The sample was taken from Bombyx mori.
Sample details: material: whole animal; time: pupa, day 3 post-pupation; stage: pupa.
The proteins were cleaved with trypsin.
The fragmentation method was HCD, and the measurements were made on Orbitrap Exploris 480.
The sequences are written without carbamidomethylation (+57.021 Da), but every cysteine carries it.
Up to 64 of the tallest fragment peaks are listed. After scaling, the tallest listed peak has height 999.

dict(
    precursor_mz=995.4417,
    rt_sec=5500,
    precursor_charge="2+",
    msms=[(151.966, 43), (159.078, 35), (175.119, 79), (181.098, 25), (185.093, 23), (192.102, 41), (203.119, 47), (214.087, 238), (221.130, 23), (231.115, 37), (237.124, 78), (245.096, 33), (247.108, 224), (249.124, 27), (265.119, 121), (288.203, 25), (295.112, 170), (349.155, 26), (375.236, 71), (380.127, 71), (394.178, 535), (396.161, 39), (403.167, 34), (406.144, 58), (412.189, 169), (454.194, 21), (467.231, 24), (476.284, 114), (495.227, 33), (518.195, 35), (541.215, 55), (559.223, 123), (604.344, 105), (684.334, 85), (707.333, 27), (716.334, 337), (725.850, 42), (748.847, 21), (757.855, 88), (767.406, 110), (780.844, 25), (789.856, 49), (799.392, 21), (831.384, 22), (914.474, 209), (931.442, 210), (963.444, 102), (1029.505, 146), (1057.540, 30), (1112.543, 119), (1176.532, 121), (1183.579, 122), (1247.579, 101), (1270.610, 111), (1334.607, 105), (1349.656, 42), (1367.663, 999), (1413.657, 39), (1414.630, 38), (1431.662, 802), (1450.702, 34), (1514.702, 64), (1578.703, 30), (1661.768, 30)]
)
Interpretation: YTFM[Oxidation]PSAM[Oxidation]DFYQTSLR [near certain, 99%]
Chemical formula: C89H128N20O28S2; Monoisotopic mass: 1988.8648 Da; Mass error: +2.0 ppm; Backbone bonds with an ion: 14 of 15
Matched peaks: 159.078 = internal SA; 175.119 = y_1; 185.093 = internal PS; 221.130 = internal TF-CO; 231.115 = internal TF-H2O; 237.124 = a_2; 245.096 = internal M[Oxidation]P; 247.108 = b_2-H2O; 249.124 = internal TF; 265.119 = b_2; 288.203 = y_2; 295.112 = internal FM[Oxidation]; 375.236 = y_3; 394.178 = b_3-H2O; 396.161 = internal TFM[Oxidation]; 403.167 = internal M[Oxidation]PSA; 412.189 = b_3; 476.284 = y_4; 495.227 = b_4-CH4SO; 518.195 = internal PSAM[Oxidation]D; 541.215 = b_4-H2O; 559.223 = b_4; 604.344 = y_5; 684.334 = y_12-CH4SO(2+); 707.333 = y_12-H2O(2+); 716.334 = y_12(2+); 757.855 = y_13-CH4SO(2+); 767.406 = y_6; 780.844 = y_13-H2O(2+); 789.856 = y_13(2+); 914.474 = y_7; 963.444 = p-CH4SO(2+); 1029.505 = y_8; 1112.543 = y_9-CH4SO; 1176.532 = y_9; 1183.579 = y_10-CH4SO; 1247.579 = y_10; 1270.610 = y_11-CH4SO; 1334.607 = y_11; 1367.663 = y_12-CH4SO; 1413.657 = y_12-H2O; 1414.630 = y_12-NH3; 1431.662 = y_12; 1514.702 = y_13-CH4SO; 1578.703 = y_13; 1661.768 = y_14-CH4SO